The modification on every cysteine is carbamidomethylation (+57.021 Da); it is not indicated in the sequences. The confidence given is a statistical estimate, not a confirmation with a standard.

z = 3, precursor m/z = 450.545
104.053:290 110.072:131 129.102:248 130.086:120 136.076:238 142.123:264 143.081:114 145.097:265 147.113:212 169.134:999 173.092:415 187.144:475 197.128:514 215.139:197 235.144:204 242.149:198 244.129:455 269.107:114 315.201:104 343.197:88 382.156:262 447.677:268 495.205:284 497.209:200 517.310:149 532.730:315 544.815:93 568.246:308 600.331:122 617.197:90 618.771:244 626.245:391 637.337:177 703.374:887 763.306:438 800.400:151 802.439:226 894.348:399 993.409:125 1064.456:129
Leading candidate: ITAAVMHMGCMK, almost certain
PTMs: only the fixed ones | Calculated monoisotopic mass: 1348.6124 Da | Intensity explained: 66% | Neutral mass: 1348.613 Da | Order not shown by the fragments: G9-M11
Labelled peaks: imm M (104.053), imm H (110.072), y1-H2O (129.102), y1-NH3 (130.086), int AA (143.081), int TA-CO (145.097), y1 (147.113), int TA (173.092), a2 (187.144), b2-H2O (197.128), b2 (215.139), int AAV (242.149), int TAA (244.129), int MH (269.107), int TAAV (343.197), y6++ (382.156), y7++ (447.677), y4 (495.205), y8++ (497.209), y9++ (532.730), y10++ (568.246), y11++ (618.771), y5 (626.245), y6 (763.306), y7 (894.348), y8 (993.409), y9 (1064.456)

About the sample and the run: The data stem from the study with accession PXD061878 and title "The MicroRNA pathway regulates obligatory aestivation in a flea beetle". Origin (species): Psylliodes chrysocephalus. Conditions of this sample: material: whole body, adult females (pool of 4). Cleavage enzyme: trypsin. The spectra come from Q Exactive, and fragmentation was by HCD.